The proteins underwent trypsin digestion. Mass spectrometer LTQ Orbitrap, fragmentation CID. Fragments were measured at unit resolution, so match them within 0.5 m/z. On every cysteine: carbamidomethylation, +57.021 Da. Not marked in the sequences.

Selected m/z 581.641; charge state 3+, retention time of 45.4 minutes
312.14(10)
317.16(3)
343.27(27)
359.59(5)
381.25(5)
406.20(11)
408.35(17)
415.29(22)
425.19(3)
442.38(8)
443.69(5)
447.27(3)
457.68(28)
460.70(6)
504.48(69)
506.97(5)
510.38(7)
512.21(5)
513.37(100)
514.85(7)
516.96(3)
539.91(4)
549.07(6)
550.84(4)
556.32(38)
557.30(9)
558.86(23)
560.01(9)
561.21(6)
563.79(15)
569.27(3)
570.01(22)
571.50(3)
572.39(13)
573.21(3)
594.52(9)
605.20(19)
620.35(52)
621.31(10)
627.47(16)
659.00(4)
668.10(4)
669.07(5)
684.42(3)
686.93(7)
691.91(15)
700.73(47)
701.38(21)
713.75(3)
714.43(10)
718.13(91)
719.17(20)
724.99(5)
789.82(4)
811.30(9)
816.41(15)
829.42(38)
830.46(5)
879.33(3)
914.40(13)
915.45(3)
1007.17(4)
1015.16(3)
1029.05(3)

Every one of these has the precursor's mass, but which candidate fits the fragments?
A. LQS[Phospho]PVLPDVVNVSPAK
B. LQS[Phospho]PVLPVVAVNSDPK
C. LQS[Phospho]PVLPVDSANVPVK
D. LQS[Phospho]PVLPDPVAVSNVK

C.

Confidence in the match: very high, 99%
Peak annotations:
343.27 → y3
442.38 → y4
556.32 → y5
627.47 → y6
714.43 → y7
829.42 → y8
415.29 → y8++
513.37 → y10++
570.01 → y11++
668.10 → y13++
605.20 → b5
914.40 → b8
457.68 → b8++
558.86 → b10++
594.52 → b11++
700.73 → b13++
406.20 → y8-H2O++
504.48 → y10-H2O++
620.35 → b6-H3PO4
816.41 → b8-H3PO4
691.91 → b13-H2O++
408.35 → b7++ or b4-H3PO4
557.30 → y5 13C
621.31 → b6-H3PO4 13C
830.46 → y8 13C
915.45 → b8 13C